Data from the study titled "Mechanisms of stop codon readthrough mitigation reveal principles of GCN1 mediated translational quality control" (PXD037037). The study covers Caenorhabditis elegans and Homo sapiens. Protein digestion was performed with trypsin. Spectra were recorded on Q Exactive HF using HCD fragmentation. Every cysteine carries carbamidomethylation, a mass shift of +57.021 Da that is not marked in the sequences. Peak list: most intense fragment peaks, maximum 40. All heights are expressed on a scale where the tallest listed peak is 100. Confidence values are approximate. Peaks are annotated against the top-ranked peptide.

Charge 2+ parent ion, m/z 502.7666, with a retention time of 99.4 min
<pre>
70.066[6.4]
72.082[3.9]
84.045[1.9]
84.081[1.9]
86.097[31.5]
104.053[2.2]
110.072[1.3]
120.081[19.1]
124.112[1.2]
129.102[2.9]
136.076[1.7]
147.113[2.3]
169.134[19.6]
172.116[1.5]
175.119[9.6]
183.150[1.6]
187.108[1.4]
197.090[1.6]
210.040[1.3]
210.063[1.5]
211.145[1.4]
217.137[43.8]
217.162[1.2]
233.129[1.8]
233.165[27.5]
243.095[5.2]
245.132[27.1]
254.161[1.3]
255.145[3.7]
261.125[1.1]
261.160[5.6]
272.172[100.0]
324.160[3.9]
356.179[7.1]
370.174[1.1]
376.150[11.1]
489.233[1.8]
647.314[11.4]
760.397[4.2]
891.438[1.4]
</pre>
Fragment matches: 175.119: y1 +R, 272.172: y2 +P, 647.314: y5 +PYD, 324.160: y5++, 760.397: y6 +L, 891.438: y7 +M, 245.132: b2 +IM, 254.161: y2-H2O, 255.145: y2-NH3, 370.174: y3-NH3, 217.137: a2, 183.150: int LP-CO, 211.145: int LP, 233.129: int PY-CO, 261.125: int PY, 376.150: int PYD, 489.233: int LPYD, 70.066: Imm-P, 86.097: Imm-L/I, 104.053: Imm-M, 136.076: Imm-Y
Shortlist:
1. IMLPYDPR: 99%
Modifications: none | Chemical formula: C46H73N11O12S | Theoretical neutral mass: 1003.5161 Da | Matched intensity: 71% | Source protein: Small ribosomal subunit protein uS3 (rps-3, P48152)